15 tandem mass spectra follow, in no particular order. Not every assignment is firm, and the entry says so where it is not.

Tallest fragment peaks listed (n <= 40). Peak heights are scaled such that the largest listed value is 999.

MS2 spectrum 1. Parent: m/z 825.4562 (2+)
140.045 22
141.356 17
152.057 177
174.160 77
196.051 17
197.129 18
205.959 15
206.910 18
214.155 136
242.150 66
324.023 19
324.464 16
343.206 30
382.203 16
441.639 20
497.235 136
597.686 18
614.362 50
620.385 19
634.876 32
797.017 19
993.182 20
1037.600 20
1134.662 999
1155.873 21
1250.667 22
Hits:
#1 QLASDPPNVIVATPAR at M+1: fairly confident, 90%
PTMs: none | Species: Caenorhabditis elegans
Labelled peaks: a2 214.155, b2 242.150, y3 343.206, b4-H2O 382.203, b5-H2O 497.235, y6 614.362, y10 1037.600, y11 1134.662

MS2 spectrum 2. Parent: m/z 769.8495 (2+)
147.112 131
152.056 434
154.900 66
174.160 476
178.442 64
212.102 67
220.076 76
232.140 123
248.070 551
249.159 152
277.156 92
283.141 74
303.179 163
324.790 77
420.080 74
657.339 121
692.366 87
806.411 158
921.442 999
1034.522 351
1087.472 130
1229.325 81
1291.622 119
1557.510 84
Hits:
#1 SC[Carbamidomethyl]EQLN[Deamidated]NFELAGR: confident, 98%
PTMs: carbamidomethylation on C2 and deamidation on N6 | Species: Caenorhabditis elegans
Labelled peaks: a2 220.076, y2 232.140, b2 248.070, y3 303.179, y6 692.366, y7 806.411, y8 921.442, y9 1034.522, y11 1291.622

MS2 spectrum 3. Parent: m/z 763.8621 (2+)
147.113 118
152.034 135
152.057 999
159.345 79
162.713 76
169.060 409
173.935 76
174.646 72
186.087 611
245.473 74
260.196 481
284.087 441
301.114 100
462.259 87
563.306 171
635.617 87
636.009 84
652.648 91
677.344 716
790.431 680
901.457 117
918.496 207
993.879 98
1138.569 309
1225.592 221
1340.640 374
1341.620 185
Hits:
#1 NADNTYHPSHNKK at M+1: tentative, 55%
Labelled peaks: y1 147.113, b2-NH3 169.060, b2 186.087, b3-NH3 284.087, b3 301.114, y11 1340.640

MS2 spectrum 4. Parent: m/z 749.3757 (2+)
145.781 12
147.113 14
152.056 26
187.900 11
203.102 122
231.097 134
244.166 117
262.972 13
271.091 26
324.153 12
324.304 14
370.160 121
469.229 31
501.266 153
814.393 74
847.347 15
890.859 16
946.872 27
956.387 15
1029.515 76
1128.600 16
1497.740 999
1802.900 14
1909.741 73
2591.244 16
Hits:
#1 [Delta:H(2)C(2)]-EDVVSKPTDDAAPK: fairly confident, 85%
PTMs: an acetaldehyde adduct on the N-terminus | Species: Caenorhabditis elegans
Labelled peaks: y1 147.113, y2 244.166, b2 271.091, b3 370.160, b4 469.229, y5 501.266, y8 814.393, y10 1029.515, p 1497.740

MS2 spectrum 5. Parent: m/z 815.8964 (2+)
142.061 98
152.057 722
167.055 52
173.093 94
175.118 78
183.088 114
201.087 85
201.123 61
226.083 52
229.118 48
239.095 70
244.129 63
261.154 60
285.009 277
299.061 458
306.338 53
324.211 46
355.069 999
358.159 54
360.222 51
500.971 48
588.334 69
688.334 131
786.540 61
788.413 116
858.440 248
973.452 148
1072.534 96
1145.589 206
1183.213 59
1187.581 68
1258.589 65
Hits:
#1 TAAEADVN[Deamidated]GLGSPSANR: fairly confident, 85%
PTMs: deamidation on N8 | Species: Caenorhabditis elegans
Labelled peaks: b2 173.093, y1 175.118, b3 244.129, y7 688.334, y9 858.440, y10 973.452, y11 1072.534, y12 1187.581, y13 1258.589

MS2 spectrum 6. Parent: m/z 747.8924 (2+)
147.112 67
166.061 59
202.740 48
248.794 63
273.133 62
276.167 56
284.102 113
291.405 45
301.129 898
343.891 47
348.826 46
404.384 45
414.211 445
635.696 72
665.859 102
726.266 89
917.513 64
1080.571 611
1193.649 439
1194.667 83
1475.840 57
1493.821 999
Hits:
#1 YHLYALDQTTLR at M+1: fairly confident, 90%
PTMs: none | Species: Caenorhabditis elegans
Labelled peaks: a2 273.133, b2 301.129, b3 414.211, y11++ 665.859, y8 917.513, y9 1080.571, y10 1193.649

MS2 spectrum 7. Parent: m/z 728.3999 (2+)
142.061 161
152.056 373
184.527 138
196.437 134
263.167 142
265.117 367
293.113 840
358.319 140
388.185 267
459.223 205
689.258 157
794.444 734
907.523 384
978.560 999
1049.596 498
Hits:
#1 EYLAALLLETYR at M+1: fairly confident, 90%
PTMs: none | Species: Caenorhabditis elegans
Labelled peaks: a2 265.117, b2 293.113, b3-H2O 388.185, b4-H2O 459.223, y6 794.444, y7 907.523, y8 978.560, y9 1049.596

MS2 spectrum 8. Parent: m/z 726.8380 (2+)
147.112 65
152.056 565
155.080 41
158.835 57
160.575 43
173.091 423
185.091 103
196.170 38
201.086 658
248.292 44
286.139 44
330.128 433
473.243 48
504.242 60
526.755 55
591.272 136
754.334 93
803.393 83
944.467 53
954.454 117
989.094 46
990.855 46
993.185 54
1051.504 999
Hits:
#1 AEEAPSLYSGNADK at M+1: confident, 99%
PTMs: none | Species: Caenorhabditis elegans
Labelled peaks: y1 147.112, a2 173.091, internal-PS 185.091, b2 201.086, b3 330.128, y5 504.242, y6 591.272, y7 754.334, y9 954.454, y10 1051.504

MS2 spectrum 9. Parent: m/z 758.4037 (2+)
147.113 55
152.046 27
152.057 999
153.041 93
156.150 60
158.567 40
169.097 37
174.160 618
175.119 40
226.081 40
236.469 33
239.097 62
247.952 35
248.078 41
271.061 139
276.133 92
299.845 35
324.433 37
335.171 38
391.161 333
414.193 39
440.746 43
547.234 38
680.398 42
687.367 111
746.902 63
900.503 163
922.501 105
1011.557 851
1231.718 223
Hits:
#1 FQDIPPLTVSQNR at M+1: tentative, 45%
Labelled peaks: y1 175.119, b2 276.133, b3 391.161, b9 1011.557

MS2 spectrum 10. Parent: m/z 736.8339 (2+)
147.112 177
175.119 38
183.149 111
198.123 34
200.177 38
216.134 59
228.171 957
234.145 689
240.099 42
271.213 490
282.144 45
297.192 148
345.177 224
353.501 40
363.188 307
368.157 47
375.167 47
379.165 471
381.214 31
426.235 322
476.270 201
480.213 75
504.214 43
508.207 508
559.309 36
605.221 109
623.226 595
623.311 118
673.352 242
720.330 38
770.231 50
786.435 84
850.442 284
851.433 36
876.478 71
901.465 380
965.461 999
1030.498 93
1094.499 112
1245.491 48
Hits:
#1 KVC[Trioxidation]EDLNM[Oxidation]LESK: fairly confident, 90%
PTMs: trioxidation on C3 and oxidation on M8 | Species: Caenorhabditis elegans
Labelled peaks: y1 147.112, a2 200.177, y2-H2O 216.134, b2 228.171, y2 234.145, y3-H2O 345.177, y3 363.188, internal-LNM[Oxidation] 375.167, b3 379.165, y4 476.270, a4 480.213, internal-NM[Oxidation]LE 504.214, b4 508.207, y5-CH4SO 559.309, b5-H2O 605.221, b5 623.226, y5 623.311, y6-CH4SO 673.352, y6-NH3 720.330, y7-CH4SO 786.435, y7 850.442, y8-CH4SO 901.465, y8 965.461, y9-CH4SO 1030.498, y9 1094.499, y10 1245.491

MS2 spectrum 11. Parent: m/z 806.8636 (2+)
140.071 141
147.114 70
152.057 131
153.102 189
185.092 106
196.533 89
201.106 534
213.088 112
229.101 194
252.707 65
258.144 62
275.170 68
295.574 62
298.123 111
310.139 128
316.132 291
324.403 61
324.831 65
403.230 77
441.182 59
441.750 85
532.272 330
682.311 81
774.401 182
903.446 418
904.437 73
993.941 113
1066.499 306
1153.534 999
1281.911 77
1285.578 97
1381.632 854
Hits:
#1 ETPMSYEEIEQQK at M+1: confident, 99%
PTMs: none | Species: Caenorhabditis elegans
Labelled peaks: y1 147.114, internal-PM-CO 201.106, b2-H2O 213.088, internal-PM 229.101, y2-NH3 258.144, y2 275.170, internal-PMS-H2O 298.123, b3-H2O 310.139, internal-PMS 316.132, y3 403.230, b4-H2O 441.182, y4 532.272, y11-H2O++ 682.311, y6 774.401, y7 903.446, y8 1066.499, y9 1153.534, y11 1381.632

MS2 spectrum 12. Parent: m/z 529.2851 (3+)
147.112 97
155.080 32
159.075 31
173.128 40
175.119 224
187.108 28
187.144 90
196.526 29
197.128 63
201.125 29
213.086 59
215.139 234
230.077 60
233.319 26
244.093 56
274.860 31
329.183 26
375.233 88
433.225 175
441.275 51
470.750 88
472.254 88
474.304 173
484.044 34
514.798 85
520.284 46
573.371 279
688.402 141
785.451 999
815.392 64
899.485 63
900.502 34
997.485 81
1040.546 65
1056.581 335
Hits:
#1 EKNRASNPDVVLSR at M+1: fairly confident, 90%
PTMs: none | Species: Caenorhabditis elegans
Labelled peaks: internal-AS 159.075, internal-LS-CO 173.128, y1 175.119, internal-LS 201.125, internal-PD 213.086, y3 375.233, y4 474.304, y10-H2O++ 520.284, y5 573.371, y6 688.402, y7 785.451, y8 899.485, y10-NH3 1040.546

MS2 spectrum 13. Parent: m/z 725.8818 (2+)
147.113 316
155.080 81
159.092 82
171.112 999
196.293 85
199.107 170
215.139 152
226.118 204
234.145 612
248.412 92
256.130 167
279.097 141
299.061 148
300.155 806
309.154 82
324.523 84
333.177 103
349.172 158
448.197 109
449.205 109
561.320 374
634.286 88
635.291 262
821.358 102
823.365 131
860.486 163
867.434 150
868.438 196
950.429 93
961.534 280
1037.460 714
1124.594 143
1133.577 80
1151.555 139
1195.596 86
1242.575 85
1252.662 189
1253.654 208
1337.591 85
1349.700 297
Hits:
#1 TPGAYTWILVDSK: confident, 99%
PTMs: none | Species: Caenorhabditis elegans | Peptide ends: one end was not made by the enzyme
Labelled peaks: y1 147.113, internal-PG 155.080, W immonium 159.092, a2 171.112, b2 199.107, internal-PGA 226.118, y2 234.145, b3 256.130, b4-H2O 309.154, y3 349.172, y5 561.320, y7 860.486, y8 961.534, y9 1124.594, y11 1252.662, y12 1349.700

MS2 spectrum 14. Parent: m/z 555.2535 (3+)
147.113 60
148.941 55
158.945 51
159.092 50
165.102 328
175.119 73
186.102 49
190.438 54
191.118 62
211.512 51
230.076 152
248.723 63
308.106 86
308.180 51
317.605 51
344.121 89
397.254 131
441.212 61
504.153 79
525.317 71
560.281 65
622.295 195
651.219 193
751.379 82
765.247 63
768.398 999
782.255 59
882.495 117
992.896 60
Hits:
#1 FC[Carbamidomethyl]NDNMINEQHLK at M+1: confident, 99%
PTMs: carbamidomethylation on C2 | Species: Caenorhabditis elegans
Labelled peaks: y1 147.113, internal-ND 230.076, b2 308.106, internal-NDN 344.121, y3 397.254, internal-C[Carbamidomethyl]NDN 504.153, y4 525.317, b5 651.219, y6-NH3 751.379, y6 768.398, b6 782.255

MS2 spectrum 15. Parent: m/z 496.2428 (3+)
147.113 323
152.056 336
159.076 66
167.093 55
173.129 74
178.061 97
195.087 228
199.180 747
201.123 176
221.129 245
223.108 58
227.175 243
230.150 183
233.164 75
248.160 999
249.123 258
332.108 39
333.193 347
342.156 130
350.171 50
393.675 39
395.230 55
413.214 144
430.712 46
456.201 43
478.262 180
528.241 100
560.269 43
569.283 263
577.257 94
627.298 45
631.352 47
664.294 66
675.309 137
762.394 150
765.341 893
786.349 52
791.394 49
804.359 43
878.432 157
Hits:
#1 GHFIGGLEFDHEK at M+1: confident, 99%
PTMs: none | Species: Caenorhabditis elegans
Labelled peaks: y1 147.113, a2 167.093, b2 195.087, b3 342.156, y6-H2O++ 393.675, y3 413.214, y4 528.241, b6 569.283, y5 675.309, y6 804.359

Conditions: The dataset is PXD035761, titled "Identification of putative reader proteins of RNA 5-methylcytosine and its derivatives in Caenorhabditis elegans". The sample originates from Caenorhabditis elegans. Protease: trypsin. The data come from Q Exactive. Peaks come from MaxQuant's processed lists, in which most multiply charged fragments are given as 1+.